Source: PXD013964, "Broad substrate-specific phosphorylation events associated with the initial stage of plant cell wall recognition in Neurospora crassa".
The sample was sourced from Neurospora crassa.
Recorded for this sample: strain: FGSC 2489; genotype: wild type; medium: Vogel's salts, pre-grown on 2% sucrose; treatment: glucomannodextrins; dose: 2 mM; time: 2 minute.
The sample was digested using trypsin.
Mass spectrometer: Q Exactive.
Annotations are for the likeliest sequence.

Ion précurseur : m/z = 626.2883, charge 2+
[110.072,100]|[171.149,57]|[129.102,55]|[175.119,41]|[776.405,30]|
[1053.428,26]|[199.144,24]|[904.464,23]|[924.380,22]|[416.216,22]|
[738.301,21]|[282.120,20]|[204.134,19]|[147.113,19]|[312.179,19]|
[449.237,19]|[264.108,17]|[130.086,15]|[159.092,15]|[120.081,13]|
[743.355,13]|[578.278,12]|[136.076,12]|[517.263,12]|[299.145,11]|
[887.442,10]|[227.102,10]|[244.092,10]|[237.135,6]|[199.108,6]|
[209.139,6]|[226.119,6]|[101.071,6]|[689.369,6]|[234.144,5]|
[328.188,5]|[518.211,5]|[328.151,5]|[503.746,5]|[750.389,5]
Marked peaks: 175.119 = y1+ | 312.179 = y2+ | 449.237 = y3+ | 578.278 = y4+ | 738.301 = y5+ | 924.380 = y6+ | 1053.428 = y7+ | 199.144 = b2+ | 328.188 = b3+ | 518.211 = y7-H2O++ | 171.149 = a2+ | 110.072 = immonium H | 159.092 = immonium W
Interpretation: VVEWC[+57.0215]EHHR (prob. 99%)
PTMs: carbamidomethylation on C5
Formula: C54H78N18O15S
Mass error: +0.5 ppm
Explained intensity: 50%
Bond coverage: 7 of 8
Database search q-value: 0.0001
Source protein: E3 ubiquitin ligase complex SCF subunit scon-3 (scon-3, Q8NK13)
Residues whose order the peaks leave open: none